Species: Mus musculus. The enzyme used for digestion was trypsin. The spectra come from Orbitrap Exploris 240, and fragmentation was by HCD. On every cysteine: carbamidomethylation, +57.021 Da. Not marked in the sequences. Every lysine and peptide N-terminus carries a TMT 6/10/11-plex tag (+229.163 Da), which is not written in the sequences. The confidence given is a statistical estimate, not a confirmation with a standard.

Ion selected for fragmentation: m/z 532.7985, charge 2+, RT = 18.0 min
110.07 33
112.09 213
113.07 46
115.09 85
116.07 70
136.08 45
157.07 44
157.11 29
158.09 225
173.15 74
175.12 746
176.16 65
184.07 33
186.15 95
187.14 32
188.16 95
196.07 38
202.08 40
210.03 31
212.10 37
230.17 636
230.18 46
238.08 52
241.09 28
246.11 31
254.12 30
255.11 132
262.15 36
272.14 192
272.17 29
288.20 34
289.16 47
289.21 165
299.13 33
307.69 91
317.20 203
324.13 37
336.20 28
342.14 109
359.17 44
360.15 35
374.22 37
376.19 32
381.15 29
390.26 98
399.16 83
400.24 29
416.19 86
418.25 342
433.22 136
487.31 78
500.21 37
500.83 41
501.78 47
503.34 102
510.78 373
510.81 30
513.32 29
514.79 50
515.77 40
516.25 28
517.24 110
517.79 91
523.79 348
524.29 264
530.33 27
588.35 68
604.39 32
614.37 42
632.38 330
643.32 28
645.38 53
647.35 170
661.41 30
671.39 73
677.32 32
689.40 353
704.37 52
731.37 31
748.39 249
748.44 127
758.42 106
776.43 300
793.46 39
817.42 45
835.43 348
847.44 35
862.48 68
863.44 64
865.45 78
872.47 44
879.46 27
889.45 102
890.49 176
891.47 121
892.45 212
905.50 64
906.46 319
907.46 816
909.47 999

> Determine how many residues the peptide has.
Residue count: 8.

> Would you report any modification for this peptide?
None.

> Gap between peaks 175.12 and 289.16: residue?
Peak-to-peak difference 114.04; matches asparagine (N), residue mass 114.04.

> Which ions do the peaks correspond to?
175.12  y1 +R
289.16  y2 +N
376.19  y3 +S
433.22  y4 +G
647.35  y6 +LT
748.39  y7 +T
317.20  b1 +S
418.25  b2 +T
632.38  b4 +LT
689.40  b5 +G
776.43  b6 +S
157.11  y1-H2O
158.09  y1-NH3
272.14  y2-NH3
359.17  y3-NH3
416.19  y4-NH3
516.25  y5-H2O
517.24  y5-NH3
731.37  y7-NH3
400.24  b2-H2O
513.32  b3-H2O
614.37  b4-H2O
671.39  b5-H2O
758.42  b6-H2O
872.47  b7-H2O
289.21  a1
390.26  a2
503.34  a3
604.39  a4
661.41  a5
748.44  a6
523.79  prec-H2O(2+)
524.29  prec-NH3(2+)
184.07  int SN-H2O
202.08  int SN
246.11  int TGS
360.15  int TGSN
112.09  imm(R-NH3)
230.17  cleaved tag

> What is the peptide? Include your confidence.
STLTGSNR [near certain]